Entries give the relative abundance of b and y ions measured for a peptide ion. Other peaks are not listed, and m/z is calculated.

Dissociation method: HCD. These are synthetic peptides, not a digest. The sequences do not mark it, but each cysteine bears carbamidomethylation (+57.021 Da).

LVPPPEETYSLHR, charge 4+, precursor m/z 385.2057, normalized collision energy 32
156.593 13 y2^2
175.119 90 y1
213.135 6 y3^2
213.160 34 b2
256.651 10 y4^2
310.213 8 b3
312.178 69 y2
338.182 10 y5^2
407.265 18 b4
425.262 44 y3
504.318 4 b5
512.294 100 y4
675.357 10 y5
1113.546 9 b10

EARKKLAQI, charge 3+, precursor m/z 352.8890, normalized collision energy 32
132.102 100 y1
201.087 15 b2
307.193 18 b5^2
331.198 31 y3
357.188 22 b3
363.735 26 b6^2
399.253 85 b7^2
463.283 70 b8^2
485.283 31 b4
613.378 40 b5
726.462 23 b6
797.499 13 b7

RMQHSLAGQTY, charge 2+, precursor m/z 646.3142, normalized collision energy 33
182.081 52 y1
283.129 82 y2
288.149 8 b2
320.653 97 b5^2
377.195 73 b6^2
412.713 96 b7^2
416.207 26 b3
441.224 62 b8^2
505.253 100 b9^2
553.266 48 b4
555.777 30 b10^2
640.298 48 b5
753.382 66 b6
824.420 81 b7
876.421 6 y8
881.441 96 b8
1009.500 70 b9
1110.547 5 b10

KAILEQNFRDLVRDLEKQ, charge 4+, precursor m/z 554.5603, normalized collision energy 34
147.076 100 y1
200.139 12 b2
275.171 6 y2
313.223 8 b3
342.208 5 b6^2
517.298 7 y4
608.328 7 b10^2
635.006 15 y15^3
647.690 20 b16^3
672.701 19 y16^3
696.380 28 y17^3
788.426 5 y6
830.942 6 y13^2
895.463 18 y14^2
952.005 25 y15^2
971.031 23 b16^2

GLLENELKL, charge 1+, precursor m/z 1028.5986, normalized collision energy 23
502.324 20 y4
616.366 45 y5
656.325 58 b6
769.409 100 b7
897.504 80 b8

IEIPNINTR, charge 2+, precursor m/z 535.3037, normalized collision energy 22
175.119 1 y1
243.134 79 b2
276.167 1 y2
309.172 1 y5^2
356.218 28 b3
357.698 22 y6^2
390.210 2 y3
414.240 34 y7^2
453.271 1 b4
478.762 1 y8^2
503.294 1 y4
567.314 1 b5
617.337 2 y5
680.398 1 b6
714.389 100 y6
794.441 1 b7
827.473 19 y7
895.488 1 b8
956.516 3 y8

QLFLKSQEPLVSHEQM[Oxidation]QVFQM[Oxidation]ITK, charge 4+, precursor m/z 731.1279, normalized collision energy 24
147.113 12 y1
242.150 27 b2
248.160 9 y2
359.218 7 b6^2
361.245 3 y3
389.218 9 b3
392.207 12 y6^2
487.769 5 b8^2
508.280 11 y4
579.288 5 y9^2
636.339 19 y5
637.993 15 b16^3
642.372 7 b11^2
643.318 6 y10^2
649.994 47 y16^3
680.679 7 b17^3
713.702 6 b18^3
776.368 4 y12^2
783.407 100 y6
805.411 4 b20^3
807.403 20 y20^3
819.884 18 y13^2
845.098 16 y21^3
854.422 9 b21^3
869.419 32 y14^2
882.475 21 y7
894.121 61 y22^3
925.961 14 y15^2
931.815 6 y23^3
956.485 7 b16^2
974.487 71 y16^2
1010.534 8 y8
1039.008 7 y17^2
1146.554 7 y19^2

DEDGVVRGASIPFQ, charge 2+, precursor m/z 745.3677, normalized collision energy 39
147.076 100 y1
245.077 11 b2
294.145 73 y2
360.104 4 b3
391.198 53 y3
417.125 13 b4
504.282 1 y4
516.194 11 b5
615.262 3 b6
771.363 9 b7
828.385 2 b8
875.473 3 y8
899.422 5 b9
974.542 7 y9
986.454 48 b10
1073.610 1 y10
1099.538 21 b11
1130.632 3 y11
1196.591 1 b12